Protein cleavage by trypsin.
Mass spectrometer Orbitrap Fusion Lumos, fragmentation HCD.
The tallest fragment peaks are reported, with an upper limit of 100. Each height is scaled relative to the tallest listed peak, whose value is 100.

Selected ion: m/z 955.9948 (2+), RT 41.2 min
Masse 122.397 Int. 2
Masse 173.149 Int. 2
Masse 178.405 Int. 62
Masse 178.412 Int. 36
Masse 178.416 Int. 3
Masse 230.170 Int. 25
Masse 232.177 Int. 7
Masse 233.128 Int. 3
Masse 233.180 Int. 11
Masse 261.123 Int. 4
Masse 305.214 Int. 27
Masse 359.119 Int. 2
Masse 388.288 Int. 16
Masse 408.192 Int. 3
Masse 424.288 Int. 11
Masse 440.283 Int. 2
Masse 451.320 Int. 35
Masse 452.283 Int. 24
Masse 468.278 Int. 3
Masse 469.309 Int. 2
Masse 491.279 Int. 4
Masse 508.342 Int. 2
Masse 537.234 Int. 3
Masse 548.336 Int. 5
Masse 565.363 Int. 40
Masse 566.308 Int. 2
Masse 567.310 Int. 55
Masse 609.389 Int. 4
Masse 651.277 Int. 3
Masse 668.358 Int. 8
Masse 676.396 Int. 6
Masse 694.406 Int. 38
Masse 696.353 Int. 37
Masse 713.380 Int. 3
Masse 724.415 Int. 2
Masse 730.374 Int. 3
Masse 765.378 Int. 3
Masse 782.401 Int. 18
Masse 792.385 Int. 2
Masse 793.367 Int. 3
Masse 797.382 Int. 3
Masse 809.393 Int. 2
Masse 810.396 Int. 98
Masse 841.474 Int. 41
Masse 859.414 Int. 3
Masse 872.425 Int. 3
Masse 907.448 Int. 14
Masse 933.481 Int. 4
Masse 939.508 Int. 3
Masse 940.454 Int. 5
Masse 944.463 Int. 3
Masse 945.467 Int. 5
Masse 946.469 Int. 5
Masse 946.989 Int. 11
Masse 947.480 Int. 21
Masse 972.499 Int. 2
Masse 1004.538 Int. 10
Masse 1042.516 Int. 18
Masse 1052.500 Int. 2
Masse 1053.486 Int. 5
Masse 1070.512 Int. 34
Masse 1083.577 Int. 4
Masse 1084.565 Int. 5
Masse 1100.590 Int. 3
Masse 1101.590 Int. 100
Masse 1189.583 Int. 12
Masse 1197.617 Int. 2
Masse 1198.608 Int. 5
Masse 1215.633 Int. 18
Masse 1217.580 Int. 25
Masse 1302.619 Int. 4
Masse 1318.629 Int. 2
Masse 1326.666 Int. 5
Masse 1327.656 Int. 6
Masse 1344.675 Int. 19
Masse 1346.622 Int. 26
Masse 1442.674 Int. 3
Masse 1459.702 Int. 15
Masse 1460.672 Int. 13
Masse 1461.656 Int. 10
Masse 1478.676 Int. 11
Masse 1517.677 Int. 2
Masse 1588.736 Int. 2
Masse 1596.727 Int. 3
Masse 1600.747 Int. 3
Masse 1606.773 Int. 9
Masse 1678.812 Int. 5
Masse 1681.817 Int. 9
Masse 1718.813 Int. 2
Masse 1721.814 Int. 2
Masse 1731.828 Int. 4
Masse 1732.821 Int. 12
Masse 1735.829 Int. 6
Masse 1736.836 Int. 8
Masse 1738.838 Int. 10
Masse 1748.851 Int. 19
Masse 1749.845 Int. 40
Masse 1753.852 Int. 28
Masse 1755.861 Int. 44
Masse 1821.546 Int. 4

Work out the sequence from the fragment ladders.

A neutral mass of 1909.975 Da follows from the precursor at m/z 955.9948 with charge 2+.

The y series is read from the C-terminus and starts from water plus a proton (19.018):
y1 451.320: +432.302 = K(+304.21)
y2 565.363: +114.043 = N
y3 694.406: +129.043 = E
y4 841.474: +147.068 = F
y5 1004.538: +163.064 = Y
y6 1101.590: +97.052 = P
y7 1215.633: +114.043 = N
y8 1344.675: +129.042 = E
y9 1459.702: +115.027 = D
Beyond the last y ion, up to the whole peptide (MH+): 451.28 = F with the terminal +304.21

We read the b series from the N-terminus, starting from a proton (1.007):
b1 452.283: +451.276 = F with the terminal +304.21
b2 567.310: +115.027 = D
b3 696.353: +129.043 = E
b4 810.396: +114.043 = N
b5 907.448: +97.052 = P
b6 1070.512: +163.064 = Y
b7 1217.580: +147.068 = F
b8 1346.622: +129.042 = E
b9 1460.672: +114.050 = N
From the final b ion to the full peptide (MH+, water subtracted): 432.30 = K(+304.21)

The matching peptide is (+304.21)-FDENPYFENK(+304.21); 1909.971 Da is its calculated mass.

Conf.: 0.99
Peak assignments:
PY-CO internal	233.13
PY internal	261.12
intact tag	305.21
DEN internal	359.12
PYF internal	408.19
a1	424.29
y1	451.32
b1	452.28
PYFE internal	537.23
y2-NH3	548.34
y2	565.36
b2	567.31
PYFEN internal	651.28
a3	668.36
y3-H2O	676.40
y3	694.41
b3	696.35
a4	782.40
b4-H2O	792.39
b4-NH3	793.37
b4	810.40
y4	841.47
b5	907.45
prec-H2O(2+)	946.99
prec-NH3(2+)	947.48
y5	1004.54
a6	1042.52
b6-H2O	1052.50
b6-NH3	1053.49
b6	1070.51
y6-H2O	1083.58
y6-NH3	1084.57
y6	1101.59
a7	1189.58
y7-H2O	1197.62
y7-NH3	1198.61
y7	1215.63
b7	1217.58
a8	1318.63
y8-H2O	1326.67
y8-NH3	1327.66
y8	1344.68
b8	1346.62
y9	1459.70
b9	1460.67